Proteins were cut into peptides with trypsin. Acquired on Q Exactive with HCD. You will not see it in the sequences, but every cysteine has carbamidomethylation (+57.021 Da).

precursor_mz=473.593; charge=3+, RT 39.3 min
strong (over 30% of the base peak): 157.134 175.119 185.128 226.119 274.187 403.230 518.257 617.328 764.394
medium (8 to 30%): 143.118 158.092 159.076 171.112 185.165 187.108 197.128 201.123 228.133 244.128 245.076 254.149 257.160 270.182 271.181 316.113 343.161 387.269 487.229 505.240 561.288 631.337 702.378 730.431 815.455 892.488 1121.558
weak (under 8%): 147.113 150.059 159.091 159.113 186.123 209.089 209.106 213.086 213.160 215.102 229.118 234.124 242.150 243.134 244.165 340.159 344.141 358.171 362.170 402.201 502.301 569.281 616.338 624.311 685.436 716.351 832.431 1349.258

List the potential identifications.
LALGGDKFVDEVR - confident

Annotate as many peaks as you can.
y1 175.119, y2 274.187, y3 403.230, y4 518.257, y5 617.328, y6 764.394, y7 892.488, y10 1121.558, y10(2+) 561.288, b2 185.128, y1-NH3 158.092, y2-NH3 257.160, a2 157.134, internal LG-CO 143.118, internal LG 171.112, internal VD-CO 187.108, internal EV-CO 201.123, internal VD 215.102, internal LGG 228.133, internal EV 229.118, internal ALG 242.150, internal DK 244.128, internal DE 245.076, internal LGGD 343.161, internal GGDK 358.171, internal FVD 362.170